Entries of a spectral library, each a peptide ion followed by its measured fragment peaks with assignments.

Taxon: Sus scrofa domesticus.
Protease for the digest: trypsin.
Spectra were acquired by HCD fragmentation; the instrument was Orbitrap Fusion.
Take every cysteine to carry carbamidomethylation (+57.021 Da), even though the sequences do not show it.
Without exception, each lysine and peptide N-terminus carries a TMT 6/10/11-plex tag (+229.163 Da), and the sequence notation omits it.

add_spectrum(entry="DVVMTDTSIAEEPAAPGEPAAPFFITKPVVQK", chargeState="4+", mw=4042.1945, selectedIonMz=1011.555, msms=[(120.081,8,"immonium F"),(141.102,29,"int(PA-CO)"),(155.081,15,"int(PG)"),(169.097,51,"int(PA)"),(173.092,12,"int(AE-CO)"),(173.487,12),(173.496,37),(201.087,20,"int(AE)"),(230.170,57,"tag ion"),(240.134,49,"int(PAA)"),(248.180,12),(252.134,8),(256.129,9),(259.092,11,"int(EE)"),(284.124,66,"int(PGE)"),(330.130,14,"int(AEE)"),(337.691,8),(345.197,11,"b1"),(355.161,17,"int(APGE)"),(376.276,50,"y1"),(381.176,11,"int(PGEP)"),(392.197,10,"int(PFF)"),(436.723,9),(444.266,19,"b2"),(452.214,11,"int(PGEPA)"),(487.247,12),(495.255,18),(504.334,15,"y2"),(505.319,8),(521.757,57),(523.251,38,"int(PAAPGE)"),(530.762,35),(543.334,44,"b3"),(587.304,25),(603.402,9,"y3"),(629.417,10,"y7 2+"),(631.828,8),(674.373,48,"b4"),(759.993,9),(762.446,8),(775.421,21,"b5"),(799.523,79,"y5"),(820.452,9),(873.449,10),(881.553,100,"y11 2+"),(890.447,42,"b6"),(917.071,22,"y12 2+"),(952.590,9,"y13 2+"),(963.585,15,"int(PFFITK)"),(966.529,11),(986.532,12),(990.166,13),(991.494,16,"b7"),(1001.116,97,"y14 2+"),(1037.563,8),(1060.516,57,"b8-H2O"),(1066.135,9),(1078.526,40,"b8"),(1142.675,62,"y17 2+"),(1173.599,20,"b9-H2O"),(1191.610,18,"b9"),(1257.826,18,"y7"),(1262.236,10,"y20 2+"),(1262.646,11,"b10")])
Match confidence: almost certain, 99%

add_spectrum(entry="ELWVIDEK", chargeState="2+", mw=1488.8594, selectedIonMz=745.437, msms=[(101.071,5),(110.071,44),(120.081,9),(136.075,14),(157.133,4),(173.149,6),(173.495,28),(175.119,13),(175.156,4),(176.160,5),(186.153,4),(188.159,7),(209.103,5),(229.167,4),(230.170,100,"tag ion"),(240.098,4),(248.180,69),(273.212,4),(301.207,9),(329.238,7),(331.218,11,"a1"),(344.145,3),(359.213,39,"b1"),(376.276,37,"y1"),(414.291,11),(416.195,7),(426.250,5),(440.248,5),(442.323,5),(444.302,7,"a2"),(448.761,7),(472.297,28,"b2"),(475.933,4),(496.272,8),(504.277,7),(505.319,36,"y2"),(542.349,10),(568.306,5),(578.315,4),(594.014,5),(603.824,5),(608.846,10),(610.376,4),(620.345,13,"y3"),(630.383,8,"a3"),(643.398,5),(658.377,28,"b3"),(671.393,24),(677.879,4),(733.430,14,"y4"),(742.429,21),(757.445,20,"b4"),(832.497,11,"y5"),(870.529,7,"b5"),(879.486,4),(901.485,3),(985.554,14,"b6"),(987.522,10),(1018.578,12,"y6"),(1131.659,6,"y7"),(1330.712,4),(1331.725,6),(1332.736,15),(1335.753,7)])
Match confidence: almost certain, 99%